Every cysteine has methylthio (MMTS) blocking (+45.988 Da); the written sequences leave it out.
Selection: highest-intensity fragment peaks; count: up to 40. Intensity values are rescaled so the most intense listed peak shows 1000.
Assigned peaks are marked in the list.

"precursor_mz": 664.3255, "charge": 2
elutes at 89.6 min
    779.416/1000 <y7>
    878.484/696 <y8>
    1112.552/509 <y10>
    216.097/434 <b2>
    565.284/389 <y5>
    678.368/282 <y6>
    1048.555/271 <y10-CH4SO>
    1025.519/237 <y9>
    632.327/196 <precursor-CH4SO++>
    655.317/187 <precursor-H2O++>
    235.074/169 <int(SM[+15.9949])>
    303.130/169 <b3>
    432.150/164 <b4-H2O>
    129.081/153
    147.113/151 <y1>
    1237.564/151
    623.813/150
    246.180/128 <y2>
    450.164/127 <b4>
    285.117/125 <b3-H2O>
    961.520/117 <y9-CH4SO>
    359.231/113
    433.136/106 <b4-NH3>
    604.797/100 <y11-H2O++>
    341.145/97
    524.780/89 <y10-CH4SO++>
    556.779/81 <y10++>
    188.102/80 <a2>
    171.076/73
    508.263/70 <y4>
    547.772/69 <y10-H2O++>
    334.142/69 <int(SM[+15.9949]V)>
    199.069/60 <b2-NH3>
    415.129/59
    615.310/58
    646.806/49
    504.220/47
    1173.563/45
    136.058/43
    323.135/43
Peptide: TNSM[+15.9949]VTLGCLVK - secure
Elemental formula: C54H98N14O18S3
Intensity explained: 85%
Bond coverage: 9 of 11
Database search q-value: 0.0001
Cleavage: one end was not made by the enzyme

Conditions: Digestion protease: trypsin. Measurements were performed with LTQ Orbitrap Elite as the instrument.